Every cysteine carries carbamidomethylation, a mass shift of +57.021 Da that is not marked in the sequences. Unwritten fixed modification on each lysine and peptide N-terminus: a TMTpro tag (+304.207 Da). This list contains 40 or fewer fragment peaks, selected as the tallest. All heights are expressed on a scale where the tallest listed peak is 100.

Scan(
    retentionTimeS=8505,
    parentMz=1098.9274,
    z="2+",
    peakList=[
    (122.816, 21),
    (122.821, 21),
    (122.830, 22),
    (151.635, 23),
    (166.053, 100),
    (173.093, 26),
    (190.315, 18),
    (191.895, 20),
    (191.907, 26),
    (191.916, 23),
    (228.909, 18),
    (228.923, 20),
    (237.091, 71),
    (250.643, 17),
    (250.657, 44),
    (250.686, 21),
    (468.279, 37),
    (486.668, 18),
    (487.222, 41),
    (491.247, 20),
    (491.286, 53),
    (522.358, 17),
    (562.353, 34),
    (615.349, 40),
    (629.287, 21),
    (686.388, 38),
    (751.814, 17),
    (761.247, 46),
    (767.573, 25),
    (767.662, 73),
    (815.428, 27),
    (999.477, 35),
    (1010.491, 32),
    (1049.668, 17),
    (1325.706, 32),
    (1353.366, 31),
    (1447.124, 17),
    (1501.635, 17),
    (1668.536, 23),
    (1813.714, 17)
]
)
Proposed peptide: YFAES(ph)DEEEDVDFAM(ox) (confidence 99%)
Calculated mass: 2195.8455 Da; Precursor error: -2.4 ppm; Share of listed intensity explained: 33%; From protein: DNA topoisomerase 2-beta (Top2b, Q64511); Residues: 1596-1610; Species: Mus musculus; Measured neutral mass: 2195.840 Da; Peptide ends: one end was not made by the enzyme; Order not fixed by the main ion series: S5-D12
Identified fragments: 166.053 = y1; 237.091 = y2; 615.349 = b2; 686.388 = b3; 468.279 = b1; 999.477 = b6-H3PO4; 815.428 = b4; 173.093 = y2-CH4SO; 1501.635 = b10-H3PO4; 1813.714 = b12

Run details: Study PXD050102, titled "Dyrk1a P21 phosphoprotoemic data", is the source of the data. Sampled organism(s): Mus musculus. Recorded for this sample: material: whole brain; time: postnatal day 21; extract: phosphopeptide immunoaffinity enrichment. The digestion used trypsin. The peptide ions were fragmented by HCD; the mass spectrometer was Orbitrap Fusion.